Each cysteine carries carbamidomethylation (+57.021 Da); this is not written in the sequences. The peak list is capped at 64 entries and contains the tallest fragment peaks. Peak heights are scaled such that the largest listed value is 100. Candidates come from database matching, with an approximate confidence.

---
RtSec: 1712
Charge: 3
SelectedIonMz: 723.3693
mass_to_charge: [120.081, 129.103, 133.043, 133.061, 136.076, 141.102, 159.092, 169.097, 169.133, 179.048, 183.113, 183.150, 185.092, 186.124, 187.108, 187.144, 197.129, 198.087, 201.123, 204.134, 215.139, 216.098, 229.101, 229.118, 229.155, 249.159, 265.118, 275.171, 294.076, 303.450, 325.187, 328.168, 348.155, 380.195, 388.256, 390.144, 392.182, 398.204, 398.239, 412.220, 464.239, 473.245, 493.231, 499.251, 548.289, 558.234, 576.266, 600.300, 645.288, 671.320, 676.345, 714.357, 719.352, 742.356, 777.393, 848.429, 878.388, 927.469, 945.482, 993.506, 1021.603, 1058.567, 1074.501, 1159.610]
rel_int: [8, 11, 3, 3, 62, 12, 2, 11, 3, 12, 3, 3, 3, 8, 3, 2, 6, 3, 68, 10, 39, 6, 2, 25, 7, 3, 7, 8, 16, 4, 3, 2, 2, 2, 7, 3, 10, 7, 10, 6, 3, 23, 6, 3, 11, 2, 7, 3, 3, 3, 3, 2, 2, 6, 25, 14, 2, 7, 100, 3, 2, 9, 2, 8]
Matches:
  DLYTTSSQLTLPATQCLAGK (confidence 99%)
Formula: C93H154N24O33S
Calculated mass: 2167.0831 Da
Cleavages seen: 13 of 19
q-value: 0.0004
Protein: Immunoglobulin heavy constant alpha 1 (IGHA1, P01876)
Position in protein: 62-81
Neutral mass: 2167.086 Da
Fragment annotation: 204.134: y_2; 275.171: y_3; 388.256: y_4; 548.289: y_5; 676.345: y_6; 777.393: y_7; 848.429: y_8; 945.482: y_9; 473.245: y_9²⁺; 1058.567: y_10; 1159.610: y_11; 229.118: b_2; 392.182: b_3; 493.231: b_4; 129.103: y_1-H2O; 186.124: y_2-H2O; 187.108: y_2-NH3; 380.195: y_7-H2O²⁺; 927.469: y_9-H2O; 464.239: y_9-H2O²⁺; 576.266: b_5-H2O; 878.388: b_8-H2O; 201.123: a_2; 141.102: internal-PA-CO; 169.097: internal-PA; 187.144: internal-LT-CO; 197.129: internal-LT-H2O; 198.087: internal-SQ-H2O; 215.139: internal-LT; 216.098: internal-SQ; 265.118: internal-YT; 390.144: internal-TQC; 398.204: internal-PATQ; 558.234: internal-PATQC; 671.320: internal-PATQCL; 133.043: imm C(cam); 136.076: imm Y

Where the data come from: Material from Homo sapiens was analysed. Sample conditions: material: sputum. The enzyme used for digestion was trypsin. Instrument used: Q Exactive HF.